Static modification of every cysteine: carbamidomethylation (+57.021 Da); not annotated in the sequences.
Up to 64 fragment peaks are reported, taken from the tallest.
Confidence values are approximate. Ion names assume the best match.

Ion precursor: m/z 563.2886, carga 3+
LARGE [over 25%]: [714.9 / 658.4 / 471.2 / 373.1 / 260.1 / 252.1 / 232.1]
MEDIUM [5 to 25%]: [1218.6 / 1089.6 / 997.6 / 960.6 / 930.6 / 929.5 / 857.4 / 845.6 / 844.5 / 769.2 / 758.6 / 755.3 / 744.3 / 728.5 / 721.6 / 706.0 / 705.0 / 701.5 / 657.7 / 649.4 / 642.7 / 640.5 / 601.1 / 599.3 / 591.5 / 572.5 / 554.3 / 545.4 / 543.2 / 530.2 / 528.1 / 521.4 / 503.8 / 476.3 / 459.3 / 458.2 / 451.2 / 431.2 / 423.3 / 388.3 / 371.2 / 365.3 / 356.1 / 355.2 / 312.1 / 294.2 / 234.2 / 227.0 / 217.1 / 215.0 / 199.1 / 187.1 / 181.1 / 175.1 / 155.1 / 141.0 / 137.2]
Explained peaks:
m/z 155.1: y_1 +K(+8.01)
m/z 252.1: y_2 +P
m/z 388.3: y_3 +K(+8.01)
m/z 459.3: y_4 +A
m/z 572.5: y_5 +L
m/z 701.5: y_6 +E
m/z 845.6: y_8 +SG
m/z 423.3: y_8++
m/z 960.6: y_9 +D
m/z 1089.6: y_10 +E
m/z 545.4: y_10++
m/z 1218.6: y_11 +E
m/z 658.4: y_12++ +P
m/z 714.9: y_13++ +L
m/z 260.1: b_2 +CV
m/z 373.1: b_3 +L
m/z 599.3: b_5 +PE
m/z 234.2: y_2-H2O
m/z 601.1: y_11-H2O++
m/z 706.0: y_13-H2O++
m/z 355.2: b_3-H2O
m/z 232.1: a_2
m/z 758.6: y_7 or b_14-H2O++
Peptide: CVLPEEDSGELAK(+8.01)PK(+8.01)
Confidence: 0.99
Mods: a heavy SILAC label on K13 and a heavy SILAC label on K15; Precursor mass error: -1.8 ppm; Bonds covered: 12 of 14; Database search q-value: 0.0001; Protein: Serine-threonine kinase receptor-associated protein (STRAP, Q9Y3F4); Residues: 305-319; Organism: Homo sapiens; Neutral mass: 1686.844 Da; Residues whose order the peaks leave open: C1-V2, S8-G9

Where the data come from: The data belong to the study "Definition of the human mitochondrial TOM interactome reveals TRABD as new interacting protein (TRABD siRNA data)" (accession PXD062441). The sample under study is from Homo sapiens. Experimental condition: strain: HEK293 Flp-In T-REx; material: whole cell lysate; medium: SILAC DMEM high glucose with 10% dialyzed FBS; time: 72 h after siRNA transfection; silac mix: TRABD siRNA versus non-targeting siRNA. Enzyme used for proteolysis: trypsin. Instrument: Orbitrap Ascend (fragmentation by HCD). The fragment scans are low resolution (about ±0.5 m/z).